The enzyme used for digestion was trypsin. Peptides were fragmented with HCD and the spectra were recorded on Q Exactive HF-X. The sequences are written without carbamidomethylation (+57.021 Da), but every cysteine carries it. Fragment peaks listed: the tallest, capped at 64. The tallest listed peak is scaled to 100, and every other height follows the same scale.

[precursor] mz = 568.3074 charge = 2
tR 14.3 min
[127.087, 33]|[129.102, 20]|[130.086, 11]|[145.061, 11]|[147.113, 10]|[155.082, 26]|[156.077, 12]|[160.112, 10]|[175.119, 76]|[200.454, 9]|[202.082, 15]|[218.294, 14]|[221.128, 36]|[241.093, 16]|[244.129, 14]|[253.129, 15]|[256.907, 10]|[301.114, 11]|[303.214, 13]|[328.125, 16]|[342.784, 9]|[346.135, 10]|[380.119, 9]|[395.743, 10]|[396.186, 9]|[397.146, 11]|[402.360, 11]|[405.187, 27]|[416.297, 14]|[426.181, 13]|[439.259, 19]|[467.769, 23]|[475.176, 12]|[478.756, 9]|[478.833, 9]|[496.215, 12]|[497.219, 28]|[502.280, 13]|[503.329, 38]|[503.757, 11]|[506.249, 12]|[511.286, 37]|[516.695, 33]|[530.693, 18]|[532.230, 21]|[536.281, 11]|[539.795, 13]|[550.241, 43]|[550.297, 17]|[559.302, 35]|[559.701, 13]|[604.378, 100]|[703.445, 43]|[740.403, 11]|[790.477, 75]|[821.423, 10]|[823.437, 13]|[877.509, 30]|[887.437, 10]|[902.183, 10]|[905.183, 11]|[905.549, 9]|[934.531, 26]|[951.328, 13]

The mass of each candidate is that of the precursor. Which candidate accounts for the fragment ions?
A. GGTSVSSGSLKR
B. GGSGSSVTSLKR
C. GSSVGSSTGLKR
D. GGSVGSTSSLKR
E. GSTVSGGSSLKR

B

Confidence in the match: 99%
Ions assigned: 175.119: y1, 303.214: y2, 416.297: y3, 503.329: y4, 604.378: y5, 703.445: y6, 790.477: y7, 395.743: y7++, 877.509: y8, 439.259: y8++, 934.531: y9, 467.769: y9++, 511.286: y10++, 539.795: y11++, 202.082: b3, 346.135: b5, 502.280: y10-H2O++, 241.093: b4-H2O, 328.125: b5-H2O, 559.302: p-H2O++, 145.061: GS internal